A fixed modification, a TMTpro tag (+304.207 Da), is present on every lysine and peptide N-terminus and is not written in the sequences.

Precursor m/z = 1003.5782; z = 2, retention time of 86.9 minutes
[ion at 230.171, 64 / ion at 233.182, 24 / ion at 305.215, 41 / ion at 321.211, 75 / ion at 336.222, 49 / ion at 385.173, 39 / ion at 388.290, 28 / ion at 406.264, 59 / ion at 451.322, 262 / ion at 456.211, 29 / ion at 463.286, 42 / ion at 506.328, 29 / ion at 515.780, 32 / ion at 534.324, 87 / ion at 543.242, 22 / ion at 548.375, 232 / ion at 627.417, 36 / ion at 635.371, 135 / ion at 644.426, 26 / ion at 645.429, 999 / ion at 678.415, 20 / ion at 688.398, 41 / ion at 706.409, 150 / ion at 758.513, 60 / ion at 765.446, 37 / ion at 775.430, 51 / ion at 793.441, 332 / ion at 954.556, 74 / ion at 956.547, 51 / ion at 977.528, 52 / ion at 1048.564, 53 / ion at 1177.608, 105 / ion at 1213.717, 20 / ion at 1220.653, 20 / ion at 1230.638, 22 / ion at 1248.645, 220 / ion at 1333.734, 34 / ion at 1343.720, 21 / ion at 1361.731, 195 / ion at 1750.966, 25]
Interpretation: TGATASPSAEALPPK - 99%
Molecular formula: C76[13C]14H150N18[15N]4O28; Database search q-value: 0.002; Organism: Mus musculus; Measured neutral mass: 2005.142 Da; Residues whose order the peaks leave open: P7-S8
Fragment annotation: 645.429 y3, 793.441 b6, 451.322 y1, 548.375 y2, 1248.645 b11, 1361.731 b12, 706.409 b5, 635.371 b4, 1177.608 b10, 534.324 b3, 758.513 y4, 406.264 b1, 1048.564 b9, 977.528 b8, 775.430 b6-H2O, 463.286 b2, 305.215 cleaved tag, 688.398 b5-H2O, 385.173 PSAE internal, 765.446 a6, 627.417 y3-H2O, 1333.734 a12, 456.211 PSAEA internal, 506.328 a3, 1230.638 b11-H2O, 1343.720 b12-H2O, 1220.653 a11, 678.415 a5, 1213.717 y9

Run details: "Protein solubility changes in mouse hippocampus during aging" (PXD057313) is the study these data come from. The biological source of the sample is Mus musculus. Experimental condition: run type: fraction series; material: hippocampus; fraction: 40. The enzyme used for digestion was trypsin. Instrument = Orbitrap Exploris 480; fragmentation = HCD.